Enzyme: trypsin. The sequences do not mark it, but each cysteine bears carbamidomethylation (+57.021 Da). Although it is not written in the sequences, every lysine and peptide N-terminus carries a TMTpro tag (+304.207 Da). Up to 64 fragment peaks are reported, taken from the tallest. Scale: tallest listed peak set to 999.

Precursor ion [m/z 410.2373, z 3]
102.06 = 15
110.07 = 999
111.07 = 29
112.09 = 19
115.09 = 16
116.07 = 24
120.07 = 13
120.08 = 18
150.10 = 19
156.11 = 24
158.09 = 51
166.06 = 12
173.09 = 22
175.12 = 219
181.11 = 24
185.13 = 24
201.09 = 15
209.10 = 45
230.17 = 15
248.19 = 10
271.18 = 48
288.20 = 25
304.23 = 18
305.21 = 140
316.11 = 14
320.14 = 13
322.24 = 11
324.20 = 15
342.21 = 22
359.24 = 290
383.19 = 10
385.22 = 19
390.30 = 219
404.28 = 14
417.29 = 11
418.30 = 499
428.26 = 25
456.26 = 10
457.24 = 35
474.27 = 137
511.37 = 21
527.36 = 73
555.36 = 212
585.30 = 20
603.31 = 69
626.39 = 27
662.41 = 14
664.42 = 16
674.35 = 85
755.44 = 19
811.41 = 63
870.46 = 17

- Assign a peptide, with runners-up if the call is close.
  IHAEN[Deamidated]AIR
Assignment confidence: 99%

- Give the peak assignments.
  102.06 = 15 immonium E
110.07 = 999 immonium H
111.07 = 29 immonium H isotope
112.09 = 19 immonium R-NH3
115.09 = 16 ?
116.07 = 24 ?
120.07 = 13 ?
120.08 = 18 ?
150.10 = 19 ?
156.11 = 24 ?
158.09 = 51 y1-NH3+
166.06 = 12 ?
173.09 = 22 int. AE-CO
175.12 = 219 y1+
181.11 = 24 int. HA-CO
185.13 = 24 int. AI
201.09 = 15 int. AE
209.10 = 45 int. HA
230.17 = 15 ?
248.19 = 10 ?
271.18 = 48 y2-NH3+
288.20 = 25 y2+
304.23 = 18 ?
305.21 = 140 cleaved tag
316.11 = 14 int. AEN[Deamidated]
320.14 = 13 ?
322.24 = 11 ?
324.20 = 15 ?
342.21 = 22 y3-NH3+
359.24 = 290 y3+
383.19 = 10 ?
385.22 = 19 ?
390.30 = 219 a1+
404.28 = 14 ?
417.29 = 11 ?
418.30 = 499 b1+
428.26 = 25 ?
456.26 = 10 y4-H2O+
457.24 = 35 y4-NH3+
474.27 = 137 y4+
511.37 = 21 ?
527.36 = 73 a2+
555.36 = 212 b2+
585.30 = 20 y5-H2O+
603.31 = 69 y5+
626.39 = 27 b3+
662.41 = 14 ?
664.42 = 16 ?
674.35 = 85 y6+
755.44 = 19 b4+
811.41 = 63 y7+
870.46 = 17 b5+